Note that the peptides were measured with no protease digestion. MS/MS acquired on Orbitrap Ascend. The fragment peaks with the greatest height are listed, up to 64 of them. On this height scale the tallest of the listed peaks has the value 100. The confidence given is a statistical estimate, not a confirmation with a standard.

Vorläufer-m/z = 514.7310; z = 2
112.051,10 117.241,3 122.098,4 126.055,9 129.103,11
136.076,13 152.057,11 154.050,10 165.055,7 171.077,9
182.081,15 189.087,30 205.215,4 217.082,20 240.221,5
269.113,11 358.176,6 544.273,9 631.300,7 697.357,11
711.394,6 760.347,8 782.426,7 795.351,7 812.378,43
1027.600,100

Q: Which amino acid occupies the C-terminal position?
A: Y, tyrosine.

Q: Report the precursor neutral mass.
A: The value is 1027.447 Da, the product of (m/z − 1.00728) and 2.

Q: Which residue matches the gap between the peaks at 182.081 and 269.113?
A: It works out to 87.032, which fits serine (S) (residue mass 87.032).

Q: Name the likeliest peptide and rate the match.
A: SEDTKAQSY, probability 99%

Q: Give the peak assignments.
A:
| m/z | ion |
|---|---|
| 182.081 | y1 |
| 269.113 | y2 |
| 697.357 | y6 |
| 812.378 | y7 |
| 217.082 | b2 |
| 760.347 | b7 |
| 795.351 | y7-NH3 |
| 189.087 | a2 |
| 136.076 | imm(Y) |

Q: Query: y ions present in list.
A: y1, y2, y6 and y7.

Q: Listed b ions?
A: b2 and b7.